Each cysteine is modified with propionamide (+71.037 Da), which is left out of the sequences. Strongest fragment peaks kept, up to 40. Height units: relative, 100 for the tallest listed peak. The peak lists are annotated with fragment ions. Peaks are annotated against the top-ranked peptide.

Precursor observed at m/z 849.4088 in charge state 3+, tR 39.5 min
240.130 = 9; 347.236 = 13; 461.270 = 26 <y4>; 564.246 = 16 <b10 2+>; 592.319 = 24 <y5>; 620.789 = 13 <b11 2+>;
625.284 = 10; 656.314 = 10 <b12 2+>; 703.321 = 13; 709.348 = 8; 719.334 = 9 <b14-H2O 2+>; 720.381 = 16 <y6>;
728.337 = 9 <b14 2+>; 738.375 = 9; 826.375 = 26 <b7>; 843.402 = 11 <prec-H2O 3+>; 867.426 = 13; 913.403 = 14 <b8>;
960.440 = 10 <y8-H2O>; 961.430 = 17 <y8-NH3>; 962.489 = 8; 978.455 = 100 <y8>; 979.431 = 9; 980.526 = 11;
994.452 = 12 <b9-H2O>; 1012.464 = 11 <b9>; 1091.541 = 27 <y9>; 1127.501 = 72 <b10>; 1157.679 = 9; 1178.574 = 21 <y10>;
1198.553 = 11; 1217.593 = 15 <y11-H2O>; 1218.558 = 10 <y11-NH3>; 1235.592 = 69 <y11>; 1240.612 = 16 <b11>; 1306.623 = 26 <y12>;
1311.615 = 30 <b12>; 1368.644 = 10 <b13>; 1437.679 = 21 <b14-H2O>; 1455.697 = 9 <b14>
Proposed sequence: MEEISHVSVDIAGSLEEQMNSLK - 0.99
Chemical formula: C106H176N28O40S2
Error: +0.2 ppm
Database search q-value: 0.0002
Observed mass: 2545.205 Da

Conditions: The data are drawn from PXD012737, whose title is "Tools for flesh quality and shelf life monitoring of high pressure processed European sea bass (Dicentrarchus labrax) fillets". The sample was taken from Dicentrarchus labrax. Myofibrillar (Tris/DTT/SDS) or sarcoplasmic (Tris) muscle extracts, acrylamide alkylation, short-GeLC in-gel trypsin digestion, C18 cleanup; nanoLC ChromXP C18 45 min gradient, TripleTOF 5600, IDA library of pooled mixture then SWATH per pool. Conditions of this sample: run type: pooled QC. Cleaved with trypsin. The measurements were made on TripleTOF 5600.